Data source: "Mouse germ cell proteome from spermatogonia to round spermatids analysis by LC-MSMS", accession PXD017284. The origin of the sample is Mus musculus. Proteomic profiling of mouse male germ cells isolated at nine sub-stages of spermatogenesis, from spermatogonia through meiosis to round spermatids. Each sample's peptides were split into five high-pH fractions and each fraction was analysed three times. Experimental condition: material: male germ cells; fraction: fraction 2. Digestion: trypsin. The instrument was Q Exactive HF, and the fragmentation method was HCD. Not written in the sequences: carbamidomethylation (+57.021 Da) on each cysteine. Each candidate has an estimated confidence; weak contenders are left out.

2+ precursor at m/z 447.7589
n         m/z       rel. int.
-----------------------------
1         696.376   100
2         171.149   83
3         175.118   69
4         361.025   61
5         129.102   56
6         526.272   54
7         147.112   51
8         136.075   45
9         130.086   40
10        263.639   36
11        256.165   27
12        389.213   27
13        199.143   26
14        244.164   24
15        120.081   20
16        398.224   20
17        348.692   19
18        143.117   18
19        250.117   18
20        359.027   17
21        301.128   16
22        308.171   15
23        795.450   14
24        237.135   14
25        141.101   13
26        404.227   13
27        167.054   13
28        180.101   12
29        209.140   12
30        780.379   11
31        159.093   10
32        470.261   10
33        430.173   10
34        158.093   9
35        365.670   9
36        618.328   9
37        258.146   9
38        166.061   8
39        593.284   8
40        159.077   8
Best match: VVGIHVDR
Confidence: 99%
Cleavages seen: 6 of 7
From protein: Cell surface glycoprotein MUC18 (Mcam, Q8R2Y2)
Position in protein: 147-154
Measured neutral mass: 893.503 Da
Peptide ends: one end was not made by the enzyme
Residues whose order the peaks leave open: V6-D7
Assignments: 175.118 = y1; 389.213 = y3; 526.272 = y4; 263.639 = y4(2+); 696.376 = y6; 348.692 = y6(2+); 795.450 = y7; 398.224 = y7(2+); 199.143 = b2; 256.165 = b3; 158.093 = y1-NH3; 171.149 = a2; 209.140 = int HV-CO; 237.135 = int HV; 308.171 = int GIH